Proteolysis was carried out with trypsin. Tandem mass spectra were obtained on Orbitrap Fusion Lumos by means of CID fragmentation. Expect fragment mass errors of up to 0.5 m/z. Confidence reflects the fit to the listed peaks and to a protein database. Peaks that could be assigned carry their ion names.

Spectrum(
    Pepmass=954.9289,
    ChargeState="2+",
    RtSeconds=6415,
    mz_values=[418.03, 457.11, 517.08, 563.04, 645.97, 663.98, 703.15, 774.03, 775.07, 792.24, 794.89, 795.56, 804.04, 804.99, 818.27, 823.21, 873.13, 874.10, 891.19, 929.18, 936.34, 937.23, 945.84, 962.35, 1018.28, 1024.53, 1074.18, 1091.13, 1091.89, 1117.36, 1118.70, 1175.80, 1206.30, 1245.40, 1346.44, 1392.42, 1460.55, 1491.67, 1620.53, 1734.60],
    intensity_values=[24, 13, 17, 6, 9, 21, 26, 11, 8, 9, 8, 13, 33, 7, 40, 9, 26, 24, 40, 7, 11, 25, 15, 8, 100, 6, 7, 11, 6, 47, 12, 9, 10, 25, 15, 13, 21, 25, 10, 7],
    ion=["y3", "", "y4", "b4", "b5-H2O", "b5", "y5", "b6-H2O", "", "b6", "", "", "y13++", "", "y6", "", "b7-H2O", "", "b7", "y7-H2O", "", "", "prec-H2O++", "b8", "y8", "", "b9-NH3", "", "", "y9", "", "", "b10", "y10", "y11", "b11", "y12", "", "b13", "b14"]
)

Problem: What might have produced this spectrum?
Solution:
1. DWFNTQVAEDWVENR	99%

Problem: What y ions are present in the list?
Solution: y3, y4, y5, y6, y8, y9, y10, y11, y12 and y13.